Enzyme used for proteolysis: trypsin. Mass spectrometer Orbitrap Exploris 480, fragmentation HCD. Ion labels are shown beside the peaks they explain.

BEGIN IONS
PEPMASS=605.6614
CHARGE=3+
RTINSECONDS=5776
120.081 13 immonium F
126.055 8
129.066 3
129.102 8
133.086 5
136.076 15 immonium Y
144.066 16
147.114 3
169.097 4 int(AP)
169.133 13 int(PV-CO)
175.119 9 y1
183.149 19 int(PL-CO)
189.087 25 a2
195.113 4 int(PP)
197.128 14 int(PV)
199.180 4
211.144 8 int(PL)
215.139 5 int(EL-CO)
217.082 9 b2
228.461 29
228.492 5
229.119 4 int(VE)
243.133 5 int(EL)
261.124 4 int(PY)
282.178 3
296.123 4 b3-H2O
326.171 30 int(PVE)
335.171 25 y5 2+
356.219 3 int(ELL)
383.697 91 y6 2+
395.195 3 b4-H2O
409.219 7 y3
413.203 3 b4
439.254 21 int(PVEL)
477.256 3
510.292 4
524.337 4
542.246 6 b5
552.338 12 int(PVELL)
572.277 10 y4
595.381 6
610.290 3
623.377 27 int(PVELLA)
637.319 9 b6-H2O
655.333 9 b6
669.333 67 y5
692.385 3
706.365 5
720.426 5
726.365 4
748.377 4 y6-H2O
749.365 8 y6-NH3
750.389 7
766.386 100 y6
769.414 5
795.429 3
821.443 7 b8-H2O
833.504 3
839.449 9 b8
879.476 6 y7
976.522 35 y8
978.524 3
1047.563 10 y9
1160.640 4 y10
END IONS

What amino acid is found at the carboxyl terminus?
Residue: arginine (R).

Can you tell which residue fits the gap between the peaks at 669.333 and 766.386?
The gap amounts to 97.053; the matching residue is proline (P) at residue mass 97.053.

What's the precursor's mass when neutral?
The value is 1813.962 Da, the product of (m/z − 1.00728) and 3.

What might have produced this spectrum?
#1 DTPVELLAPLPPYFSR [99%]

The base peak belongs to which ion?
Ion: y6. m/z: 766.386. Corresponds to the last 6 residues (PPYFSR), charge 1+.